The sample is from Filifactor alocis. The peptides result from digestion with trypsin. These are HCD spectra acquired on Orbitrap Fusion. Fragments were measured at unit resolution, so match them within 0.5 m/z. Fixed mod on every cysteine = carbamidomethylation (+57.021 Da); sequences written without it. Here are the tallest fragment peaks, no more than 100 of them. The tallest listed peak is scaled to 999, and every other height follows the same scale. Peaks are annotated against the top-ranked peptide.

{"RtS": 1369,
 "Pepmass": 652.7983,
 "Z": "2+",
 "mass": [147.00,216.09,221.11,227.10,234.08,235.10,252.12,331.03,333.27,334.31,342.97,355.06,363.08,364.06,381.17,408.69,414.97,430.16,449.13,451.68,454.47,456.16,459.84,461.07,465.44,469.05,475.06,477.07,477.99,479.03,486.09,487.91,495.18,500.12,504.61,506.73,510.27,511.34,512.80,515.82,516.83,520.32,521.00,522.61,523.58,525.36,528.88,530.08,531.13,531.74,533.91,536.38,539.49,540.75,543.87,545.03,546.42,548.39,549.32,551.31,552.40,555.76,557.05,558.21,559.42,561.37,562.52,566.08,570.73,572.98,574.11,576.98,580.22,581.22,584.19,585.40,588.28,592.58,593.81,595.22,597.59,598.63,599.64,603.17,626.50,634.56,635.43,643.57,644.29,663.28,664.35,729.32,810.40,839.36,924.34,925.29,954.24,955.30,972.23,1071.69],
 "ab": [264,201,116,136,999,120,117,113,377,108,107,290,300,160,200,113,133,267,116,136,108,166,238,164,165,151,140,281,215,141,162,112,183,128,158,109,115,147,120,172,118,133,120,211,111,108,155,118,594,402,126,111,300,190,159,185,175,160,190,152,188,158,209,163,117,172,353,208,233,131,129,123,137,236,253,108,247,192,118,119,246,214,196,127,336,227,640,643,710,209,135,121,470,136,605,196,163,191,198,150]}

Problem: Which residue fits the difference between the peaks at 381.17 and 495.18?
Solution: The residue mass of asparagine (N) is 114.04, which matches the gap of 114.01.

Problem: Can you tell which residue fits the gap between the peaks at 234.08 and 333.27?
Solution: Gap: 99.19 | Match: valine (V) | Residue mass: 99.07

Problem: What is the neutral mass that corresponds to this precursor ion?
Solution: 1303.582 Da; that is (m/z − 1.00728) times 2.

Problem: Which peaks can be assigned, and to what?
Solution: y1 at 147.00; y2 at 234.08; y3 at 333.27; y6 at 663.28; y7 at 810.40; y8 at 924.34; y9^2+ at 531.13; b3 at 381.17; b4 at 495.18; b6 at 729.32; b8 at 972.23; b2-NH3 at 227.10; b3-H2O at 363.08; b4-H2O at 477.07; b7-H2O at 839.36; b8-H2O at 954.24; b8-NH3 at 955.30; a2 or y2-H2O at 216.09; prec-H2O^2+ at 643.57; y8 M+1 at 925.29

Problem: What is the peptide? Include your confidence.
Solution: ENHNFSQDVSK
Match confidence: confident, 99%

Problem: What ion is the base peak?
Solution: The peak at m/z 234.08 is the ion y2, which here means the last 2 residues (SK), charge 1+.

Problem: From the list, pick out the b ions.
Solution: b3, b4, b6 and b8.

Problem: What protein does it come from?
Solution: DUF3783 domain-containing protein (HMPREF0389_00395, D6GS39), residues 54 to 64.